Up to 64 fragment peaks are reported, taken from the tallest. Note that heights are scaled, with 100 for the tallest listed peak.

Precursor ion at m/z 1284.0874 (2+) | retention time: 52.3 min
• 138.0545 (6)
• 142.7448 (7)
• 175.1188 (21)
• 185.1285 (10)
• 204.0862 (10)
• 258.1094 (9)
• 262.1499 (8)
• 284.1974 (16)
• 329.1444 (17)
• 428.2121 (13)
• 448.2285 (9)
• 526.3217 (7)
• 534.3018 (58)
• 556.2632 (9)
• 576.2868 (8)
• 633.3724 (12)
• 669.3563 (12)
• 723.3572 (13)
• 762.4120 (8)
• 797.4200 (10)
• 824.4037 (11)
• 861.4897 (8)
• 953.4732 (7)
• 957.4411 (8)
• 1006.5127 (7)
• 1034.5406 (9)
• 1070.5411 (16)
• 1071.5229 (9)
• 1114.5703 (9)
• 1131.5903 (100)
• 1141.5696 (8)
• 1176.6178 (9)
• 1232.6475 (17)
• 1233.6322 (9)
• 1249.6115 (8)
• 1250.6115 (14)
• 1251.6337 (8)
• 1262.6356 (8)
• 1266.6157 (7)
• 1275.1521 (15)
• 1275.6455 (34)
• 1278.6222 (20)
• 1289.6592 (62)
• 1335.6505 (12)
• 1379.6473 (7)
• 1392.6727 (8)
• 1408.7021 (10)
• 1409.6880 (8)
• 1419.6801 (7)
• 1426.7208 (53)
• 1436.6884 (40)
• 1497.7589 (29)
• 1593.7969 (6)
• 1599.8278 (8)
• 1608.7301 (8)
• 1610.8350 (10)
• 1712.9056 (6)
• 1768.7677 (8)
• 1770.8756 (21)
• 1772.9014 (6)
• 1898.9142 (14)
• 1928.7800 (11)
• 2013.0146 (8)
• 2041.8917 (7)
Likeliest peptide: ALVLELC(+57.02)C(+57.02)N(+0.98)DESGEDVEVPYVR (prob. 45%)
Identified fragments:
mz,ion
175.1188,y1
534.3018,y4
633.3724,y5
762.4120,y6
861.4897,y7
1249.6115,y11
1608.7301,y14
1768.7677,y15
1928.7800,y16
185.1285,b2
284.1974,b3
526.3217,b5

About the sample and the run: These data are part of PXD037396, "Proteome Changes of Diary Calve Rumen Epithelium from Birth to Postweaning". The sample derives from Bos taurus. Recorded for this sample: strain: Holstein; material: rumen epithelium. The peptides result from digestion with trypsin. Mass spectrometer Q Exactive HF, fragmentation HCD.